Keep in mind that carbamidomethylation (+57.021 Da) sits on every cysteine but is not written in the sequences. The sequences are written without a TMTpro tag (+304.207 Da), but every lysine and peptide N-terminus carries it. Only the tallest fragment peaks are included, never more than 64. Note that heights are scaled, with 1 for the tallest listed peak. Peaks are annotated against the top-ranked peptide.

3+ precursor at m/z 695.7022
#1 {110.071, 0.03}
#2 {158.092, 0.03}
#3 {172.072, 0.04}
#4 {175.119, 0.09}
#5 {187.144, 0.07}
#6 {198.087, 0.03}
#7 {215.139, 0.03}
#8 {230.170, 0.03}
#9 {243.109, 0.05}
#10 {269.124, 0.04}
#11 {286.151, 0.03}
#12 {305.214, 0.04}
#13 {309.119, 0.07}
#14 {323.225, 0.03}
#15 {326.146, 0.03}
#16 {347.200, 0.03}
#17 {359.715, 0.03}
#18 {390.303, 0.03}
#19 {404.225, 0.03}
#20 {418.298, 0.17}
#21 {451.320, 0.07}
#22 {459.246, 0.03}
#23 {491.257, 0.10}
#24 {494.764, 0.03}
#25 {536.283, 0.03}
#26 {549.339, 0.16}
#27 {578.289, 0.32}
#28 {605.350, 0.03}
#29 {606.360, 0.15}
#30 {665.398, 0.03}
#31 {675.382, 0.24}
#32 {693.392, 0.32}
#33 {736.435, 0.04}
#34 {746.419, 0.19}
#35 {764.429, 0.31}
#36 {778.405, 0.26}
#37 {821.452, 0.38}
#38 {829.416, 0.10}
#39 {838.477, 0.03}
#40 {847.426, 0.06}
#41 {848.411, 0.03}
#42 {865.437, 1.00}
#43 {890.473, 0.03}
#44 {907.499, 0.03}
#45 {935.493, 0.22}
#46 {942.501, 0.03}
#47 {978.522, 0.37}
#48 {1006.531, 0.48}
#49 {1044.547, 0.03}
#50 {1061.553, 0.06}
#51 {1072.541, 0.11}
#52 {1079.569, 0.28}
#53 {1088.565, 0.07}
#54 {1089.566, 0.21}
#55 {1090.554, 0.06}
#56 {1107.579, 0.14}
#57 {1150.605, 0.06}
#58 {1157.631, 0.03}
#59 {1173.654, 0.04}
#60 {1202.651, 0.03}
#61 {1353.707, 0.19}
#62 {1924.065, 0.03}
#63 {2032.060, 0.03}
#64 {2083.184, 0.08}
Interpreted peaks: 158.09 y1-NH3, 172.07 internal-GN, 175.12 y1, 187.14 internal-TI-CO, 215.14 internal-TI, 243.11 internal-AGN, 286.15 y2-NH3, 305.21 tag ion, 390.30 a1, 404.23 y3, 418.30 b1, 491.26 y4, 549.34 b2, 578.29 y5, 606.36 b3, 665.40 a4, 675.38 b4-H2O, 693.39 b4, 736.44 a5, 746.42 b5-H2O, 764.43 b5, 778.41 y7, 821.45 b6, 847.43 y8-H2O, 848.41 y8-NH3, 865.44 y8, 907.50 a7, 935.49 b7, 978.52 y9, 1006.53 b8, 1061.55 y10-H2O, 1079.57 y10, 1089.57 b9-H2O, 1090.55 b9-NH3, 1107.58 b9, 1150.61 y11, 1202.65 b10-H2O
Match: LMGSAGNATISTVSSTQR
Probability: 99%
Theoretical neutral mass: 2084.0857 Da | Precursor error: -0.4 ppm | Share of listed intensity explained: 83% | Cleavages seen: 15 of 17 | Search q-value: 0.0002 | From protein: Voltage-dependent L-type calcium channel subunit alpha-1C (Cacna1c, P22002) | Taxon: Rattus norvegicus

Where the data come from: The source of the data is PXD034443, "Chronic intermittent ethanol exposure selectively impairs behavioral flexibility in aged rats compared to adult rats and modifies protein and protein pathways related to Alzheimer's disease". The specimen is from Rattus norvegicus. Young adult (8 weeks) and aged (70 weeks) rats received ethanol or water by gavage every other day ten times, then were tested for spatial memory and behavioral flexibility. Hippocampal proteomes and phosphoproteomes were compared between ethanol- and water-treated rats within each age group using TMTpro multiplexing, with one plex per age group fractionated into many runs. Sample details: material: hippocampus; time: aged (70 weeks old at start); tmt mix: ethanol gavage and water gavage rats; fraction: 10. The protease used was trypsin. Instrument of acquisition: Q Exactive HF.